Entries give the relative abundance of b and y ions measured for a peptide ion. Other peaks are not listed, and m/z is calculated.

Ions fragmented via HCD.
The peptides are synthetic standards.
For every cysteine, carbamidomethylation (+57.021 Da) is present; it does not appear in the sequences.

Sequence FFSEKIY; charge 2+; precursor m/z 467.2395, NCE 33
182.081 : 640 <y1>
295.144 : 330 <b2>
382.176 : 70 <b3>
393.705 : 40 <y6++>
423.260 : 580 <y3>
511.219 : 40 <b4>
552.303 : 140 <y4>
639.335 : 1000 <y5>
752.398 : 110 <b6>
786.403 : 300 <y6>

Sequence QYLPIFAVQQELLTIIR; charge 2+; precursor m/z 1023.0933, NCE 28
175.119 : 110 <y1>
288.203 : 160 <y2>
292.129 : 800 <b2>
401.287 : 110 <y3>
405.213 : 1000 <b3>
502.266 : 70 <b4>
502.335 : 320 <y4>
715.922 : 70 <y12++>
728.503 : 140 <y6>
762.419 : 80 <b6>
820.990 : 710 <y14++>
857.545 : 180 <y7>
877.532 : 260 <y15++>
932.524 : 70 <b8>
985.604 : 290 <y8>
1113.663 : 540 <y9>
1212.731 : 440 <y10>
1283.768 : 480 <y11>
1430.837 : 390 <y12>
1543.921 : 60 <y13>
1640.973 : 590 <y14>

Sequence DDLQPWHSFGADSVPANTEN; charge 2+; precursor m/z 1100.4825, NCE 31
133.061 : 30 <y1>
231.061 : 20 <b2>
262.103 : 60 <y2>
344.145 : 60 <b3>
363.151 : 50 <y3>
472.204 : 30 <b4>
477.194 : 90 <y4>
548.231 : 10 <y5>
569.257 : 10 <b5>
645.284 : 1000 <y6>
744.352 : 20 <y7>
755.336 : 30 <b6>
892.395 : 90 <b7>
979.427 : 60 <b8>
1126.495 : 40 <b9>
1183.517 : 30 <b10>
1254.554 : 50 <b11>
1369.581 : 80 <b12>
1456.613 : 90 <b13>
1555.681 : 150 <b14>
1728.761 : 10 <y16>

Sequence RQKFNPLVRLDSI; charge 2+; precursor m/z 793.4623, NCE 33
219.134 : 17 <y2>
285.167 : 52 <b2>
413.262 : 34 <b3>
492.293 : 69 <b8++>
570.343 : 121 <b9++>
603.346 : 34 <y5>
626.885 : 34 <b10++>
674.373 : 69 <b5>
684.399 : 1000 <b11++>
727.915 : 69 <b12++>
884.510 : 34 <b7>
912.551 : 103 <y8>
983.578 : 52 <b8>
1173.663 : 34 <y10>
1301.758 : 52 <y11>
1429.816 : 69 <y12>

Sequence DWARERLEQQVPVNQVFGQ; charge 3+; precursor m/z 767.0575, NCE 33
147.076 : 670 <y1>
204.098 : 660 <y2>
351.166 : 310 <y3>
450.235 : 30 <y4>
528.765 : 30 <b8++>
529.252 : 30 <b4>
592.794 : 60 <b9++>
656.823 : 420 <b10++>
658.294 : 30 <b5>
706.357 : 880 <b11++>
754.884 : 70 <b12++>
804.418 : 530 <b13++>
861.440 : 530 <b14++>
888.457 : 30 <y8>
925.469 : 1000 <b15++>
975.003 : 440 <b16++>
1048.537 : 150 <b17++>
1056.522 : 20 <b8>
1077.048 : 120 <b18++>

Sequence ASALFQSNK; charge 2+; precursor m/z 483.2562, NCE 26
147.113 : 40 <y1>
159.076 : 230 <b2>
230.114 : 110 <b3>
261.156 : 50 <y2>
312.161 : 40 <y5++>
343.198 : 130 <b4>
348.188 : 180 <y3>
368.703 : 90 <y6++>
404.222 : 70 <y7++>
447.738 : 70 <y8++>
476.246 : 210 <y4>
490.266 : 30 <b5>
623.315 : 1000 <y5>
736.399 : 540 <y6>
807.436 : 590 <y7>
894.468 : 140 <y8>

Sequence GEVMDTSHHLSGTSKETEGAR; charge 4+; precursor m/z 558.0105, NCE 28
175.119 : 10 <y1>
187.071 : 283 <b2>
286.140 : 121 <b3>
303.178 : 40 <y3>
395.706 : 10 <y7++>
432.220 : 20 <y4>
439.222 : 20 <y8++>
458.232 : 20 <y13+++>
503.918 : 40 <y14+++>
518.257 : 20 <y10++>
532.929 : 40 <y15+++>
533.268 : 101 <y5>
554.248 : 20 <b10++>
561.773 : 91 <y11++>
566.612 : 162 <y16+++>
599.941 : 10 <b17+++>
604.954 : 515 <y17+++>
618.315 : 51 <y12++>
642.955 : 131 <b18+++>
648.634 : 1000 <y18+++>
662.310 : 91 <y6>
681.657 : 565 <y19+++>
686.844 : 81 <y13++>
755.374 : 40 <y14++>
790.405 : 20 <y7>
798.890 : 40 <y15++>
849.414 : 40 <y16++>
877.437 : 10 <y8>
906.927 : 111 <y17++>
972.447 : 20 <y18++>
1122.539 : 10 <y11>

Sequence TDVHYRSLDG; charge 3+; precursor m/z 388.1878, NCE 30
191.066 : 150 <y2>
217.082 : 130 <b2>
316.150 : 10 <b3>
386.690 : 560 <b6++>
424.206 : 1000 <y7++>
430.206 : 40 <b7++>
453.209 : 30 <b4>
473.741 : 120 <y8++>
531.254 : 330 <y9++>
544.262 : 70 <b9++>
547.283 : 240 <y5>
710.347 : 550 <y6>
772.374 : 190 <b6>
847.406 : 200 <y7>

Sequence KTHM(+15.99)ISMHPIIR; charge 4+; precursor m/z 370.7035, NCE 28
175.119 : 120 <y1>
184.108 : 20 <b3++>
230.150 : 10 <b2>
249.674 : 1000 <y4++>
257.626 : 20 <b4++>
288.203 : 360 <y2>
318.203 : 150 <y5++>
357.684 : 30 <b6++>
367.209 : 60 <b3>
371.868 : 10 <y9+++>
383.723 : 20 <y6++>
401.287 : 420 <y3>
417.555 : 30 <y10+++>
423.204 : 20 <b7++>
427.239 : 200 <y7++>
451.237 : 130 <y11+++>
483.781 : 80 <y8++>
491.733 : 10 <b8++>
498.340 : 790 <y4>
514.244 : 20 <b4>
557.299 : 50 <y9++>
635.399 : 70 <y5>
714.360 : 20 <b6>
766.439 : 20 <y6>
845.401 : 20 <b7>
853.471 : 40 <y7>

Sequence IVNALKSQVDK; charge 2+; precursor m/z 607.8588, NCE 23
147.113 : 250 <y1>
213.160 : 320 <b2>
262.140 : 180 <y2>
327.203 : 90 <b3>
361.208 : 50 <y3>
398.240 : 270 <b4>
501.783 : 1000 <y9++>
511.324 : 210 <b5>
551.317 : 520 <y10++>
576.299 : 370 <y5>
704.394 : 380 <y6>
817.478 : 260 <y7>
888.515 : 210 <y8>
953.578 : 150 <b9>
1002.558 : 660 <y9>
1068.605 : 260 <b10>

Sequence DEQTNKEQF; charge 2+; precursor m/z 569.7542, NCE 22
166.086 : 1000 <y1>
245.077 : 470 <b2>
294.145 : 280 <y2>
373.135 : 360 <b3>
447.719 : 360 <y7++>
487.215 : 750 <b8++>
665.325 : 290 <y5>
766.373 : 630 <y6>
845.364 : 640 <b7>
894.432 : 410 <y7>
973.422 : 580 <b8>